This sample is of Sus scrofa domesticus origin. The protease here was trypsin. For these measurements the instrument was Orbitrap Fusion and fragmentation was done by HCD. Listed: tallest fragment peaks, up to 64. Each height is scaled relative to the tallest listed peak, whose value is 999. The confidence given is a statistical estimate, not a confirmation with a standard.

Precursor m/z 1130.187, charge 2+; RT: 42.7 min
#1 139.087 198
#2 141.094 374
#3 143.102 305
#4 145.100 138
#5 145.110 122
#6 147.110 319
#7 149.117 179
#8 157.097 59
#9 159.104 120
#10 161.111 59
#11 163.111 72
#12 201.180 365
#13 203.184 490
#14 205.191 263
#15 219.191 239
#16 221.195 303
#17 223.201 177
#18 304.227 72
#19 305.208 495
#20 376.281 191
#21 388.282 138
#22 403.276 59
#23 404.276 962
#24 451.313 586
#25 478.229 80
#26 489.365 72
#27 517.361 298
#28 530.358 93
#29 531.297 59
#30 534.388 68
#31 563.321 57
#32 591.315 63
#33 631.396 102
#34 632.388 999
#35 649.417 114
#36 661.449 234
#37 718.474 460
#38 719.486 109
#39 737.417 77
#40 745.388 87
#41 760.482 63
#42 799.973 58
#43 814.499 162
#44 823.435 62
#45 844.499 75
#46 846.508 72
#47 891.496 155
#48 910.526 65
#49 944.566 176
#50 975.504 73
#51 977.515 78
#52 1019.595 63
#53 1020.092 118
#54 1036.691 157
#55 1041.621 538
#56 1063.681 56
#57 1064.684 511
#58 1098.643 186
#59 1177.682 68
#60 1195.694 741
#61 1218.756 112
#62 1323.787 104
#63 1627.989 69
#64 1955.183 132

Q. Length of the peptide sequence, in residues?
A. It has 13 residues.

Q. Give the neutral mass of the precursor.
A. Applying (m/z − 1.00728) × 2 yields 2258.359 Da.

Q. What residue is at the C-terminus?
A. Lysine (K).

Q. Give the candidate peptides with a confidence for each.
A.
1. [+304.2054]-VLDK[+304.2054]PGPPEGPLK[+304.2054] (99%)

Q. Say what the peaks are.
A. 632.388 = b3, 404.276 = b1, 1195.694 = y9, 451.313 = y1, 1041.621 = y7, 1064.684 = b4, 718.474 = y4, 517.361 = b2, 661.449 = y3, 376.281 = a1, 1098.643 = y8, 944.566 = y6, 814.499 = y10^2, 1036.691 = a4, 1218.756 = b6, 530.358 = int K[+304.2054]P, 478.229 = int PGPPE, 489.365 = a2, 1627.989 = y10, 1177.682 = y9-H2O, 591.315 = int PPEGPL, 799.973 = b10^2

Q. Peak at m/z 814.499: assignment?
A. m/z 814.499, ion y10^2, the last 10 residues (KPGPPEGPLK), charge 2+.

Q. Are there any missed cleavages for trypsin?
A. There are none.

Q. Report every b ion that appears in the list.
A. b1, b2, b3, b4, b6 and b10.

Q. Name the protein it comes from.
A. Titin (A0A480SN35), residues 19573 to 19585 (shared; other genes: 19).